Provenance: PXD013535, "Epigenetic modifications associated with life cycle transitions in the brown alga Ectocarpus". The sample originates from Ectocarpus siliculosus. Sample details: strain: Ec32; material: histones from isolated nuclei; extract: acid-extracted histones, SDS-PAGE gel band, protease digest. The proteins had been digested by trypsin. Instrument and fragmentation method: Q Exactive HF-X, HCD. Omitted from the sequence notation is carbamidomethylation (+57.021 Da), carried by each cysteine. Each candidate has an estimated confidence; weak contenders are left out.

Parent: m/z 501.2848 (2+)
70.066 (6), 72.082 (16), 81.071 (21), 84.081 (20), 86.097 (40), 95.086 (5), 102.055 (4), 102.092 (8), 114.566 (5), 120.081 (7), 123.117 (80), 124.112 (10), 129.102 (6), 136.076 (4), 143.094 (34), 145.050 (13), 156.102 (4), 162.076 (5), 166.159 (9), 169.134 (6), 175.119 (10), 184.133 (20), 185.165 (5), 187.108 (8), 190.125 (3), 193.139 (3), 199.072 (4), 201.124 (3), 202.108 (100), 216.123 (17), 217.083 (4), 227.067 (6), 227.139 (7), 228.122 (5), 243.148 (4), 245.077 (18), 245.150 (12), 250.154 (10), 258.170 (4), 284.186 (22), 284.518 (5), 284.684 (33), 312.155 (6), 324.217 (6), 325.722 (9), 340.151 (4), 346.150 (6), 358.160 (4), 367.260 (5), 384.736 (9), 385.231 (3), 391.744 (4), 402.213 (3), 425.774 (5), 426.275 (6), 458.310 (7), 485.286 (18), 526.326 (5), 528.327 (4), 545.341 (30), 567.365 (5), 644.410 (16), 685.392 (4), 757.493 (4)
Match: EDIVSAVLR - 99%
Theoretical neutral mass: 1000.5553 Da | Precursor error: -0.3 ppm | Share of listed intensity explained: 21% | Cleavages seen: 5 of 8 | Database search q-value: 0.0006 | Protein: Pyruvate dehydrogenase E1 component subunit beta (PDH, D8LIJ4) | Position in protein: 348-356
Interpreted peaks:
V immonium: 72.082
L/I immonium: 86.097
a1: 102.055
y1: 175.119
a2: 217.083
b2-H2O: 227.067
b2: 245.077
b3-H2O: 340.151
b3: 358.160
y4: 458.310
y5: 545.341
y6: 644.410
y7: 757.493